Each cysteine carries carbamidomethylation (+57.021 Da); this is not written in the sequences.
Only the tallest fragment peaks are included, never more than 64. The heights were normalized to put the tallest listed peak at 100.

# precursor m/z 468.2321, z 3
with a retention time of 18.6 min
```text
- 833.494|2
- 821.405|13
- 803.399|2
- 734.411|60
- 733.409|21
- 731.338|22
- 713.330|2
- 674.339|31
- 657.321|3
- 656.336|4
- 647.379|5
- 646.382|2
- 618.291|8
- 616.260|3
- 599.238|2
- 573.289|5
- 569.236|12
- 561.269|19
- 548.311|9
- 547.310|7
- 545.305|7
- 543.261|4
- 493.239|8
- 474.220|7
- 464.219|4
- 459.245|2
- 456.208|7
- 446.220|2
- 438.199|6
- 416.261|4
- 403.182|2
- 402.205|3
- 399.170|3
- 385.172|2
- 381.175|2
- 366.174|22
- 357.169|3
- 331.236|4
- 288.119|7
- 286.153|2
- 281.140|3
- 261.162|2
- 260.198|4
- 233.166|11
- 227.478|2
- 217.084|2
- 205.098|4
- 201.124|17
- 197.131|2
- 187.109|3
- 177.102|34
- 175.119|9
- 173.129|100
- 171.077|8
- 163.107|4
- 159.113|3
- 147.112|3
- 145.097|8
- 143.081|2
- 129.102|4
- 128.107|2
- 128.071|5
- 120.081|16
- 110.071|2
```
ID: DKDQEIEELQR, 90%
Mods: none
Chemical formula: C57H95N17O24
Backbone bonds with an ion: 5 of 10
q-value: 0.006
From protein: Periplakin (PPL, F1N2K8)
Observed mass: 1401.674 Da
Order taken from the database: D1-E5, L9-Q10
Fragment ions:
171.08	b3-H2O++
175.12	y1
286.15	y2-NH3
416.26	y3
545.31	y4
599.24	b5-NH3
616.26	b5
656.34	y5-H2O
657.32	y5-NH3
674.34	y5

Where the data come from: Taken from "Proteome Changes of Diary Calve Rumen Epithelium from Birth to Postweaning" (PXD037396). Sample organism: Bos taurus. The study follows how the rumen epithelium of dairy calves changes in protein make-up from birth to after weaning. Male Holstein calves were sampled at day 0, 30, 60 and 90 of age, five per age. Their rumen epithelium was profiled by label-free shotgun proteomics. The sample: strain: Holstein; material: rumen epithelium. The sample was digested using trypsin. Mass spectrometer Q Exactive HF, fragmentation HCD.